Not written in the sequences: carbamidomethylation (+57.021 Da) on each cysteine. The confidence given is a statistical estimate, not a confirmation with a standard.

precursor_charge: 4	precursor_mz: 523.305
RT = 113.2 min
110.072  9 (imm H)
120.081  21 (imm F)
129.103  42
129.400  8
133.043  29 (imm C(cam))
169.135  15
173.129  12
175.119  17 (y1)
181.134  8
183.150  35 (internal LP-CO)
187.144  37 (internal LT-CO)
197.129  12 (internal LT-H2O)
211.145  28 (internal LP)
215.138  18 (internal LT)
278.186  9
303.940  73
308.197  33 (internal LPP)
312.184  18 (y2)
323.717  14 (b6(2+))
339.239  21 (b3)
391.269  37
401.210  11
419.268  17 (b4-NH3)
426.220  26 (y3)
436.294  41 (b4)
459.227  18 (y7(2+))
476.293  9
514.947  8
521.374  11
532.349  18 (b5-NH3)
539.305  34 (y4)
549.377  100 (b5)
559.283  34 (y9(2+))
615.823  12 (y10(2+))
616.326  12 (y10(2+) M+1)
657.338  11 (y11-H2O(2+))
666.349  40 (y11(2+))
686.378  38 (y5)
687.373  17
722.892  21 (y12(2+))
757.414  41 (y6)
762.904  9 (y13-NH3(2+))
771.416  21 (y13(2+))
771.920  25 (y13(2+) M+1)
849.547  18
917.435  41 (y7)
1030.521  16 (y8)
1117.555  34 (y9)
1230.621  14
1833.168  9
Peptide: KLPPLPLTLSLCAFLNHR
Confidence: confident
Modifications: only the fixed ones
Formula: C97H160N26O23S
Monoisotopic mass: 2089.1870 Da
Cleavages seen: 15 of 17
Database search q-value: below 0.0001
Protein: Mitochondrial import receptor subunit TOM40 homolog (Tomm40, Q9QYA2)
Neutral mass: 2089.191 Da
Residues whose order the peaks leave open: K1-P3

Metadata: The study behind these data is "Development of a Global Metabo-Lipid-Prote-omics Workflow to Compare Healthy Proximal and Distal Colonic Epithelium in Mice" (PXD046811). The sample is from Mus musculus. Digested with trypsin. The instrument was Q Exactive HF-X, and the fragmentation method was HCD.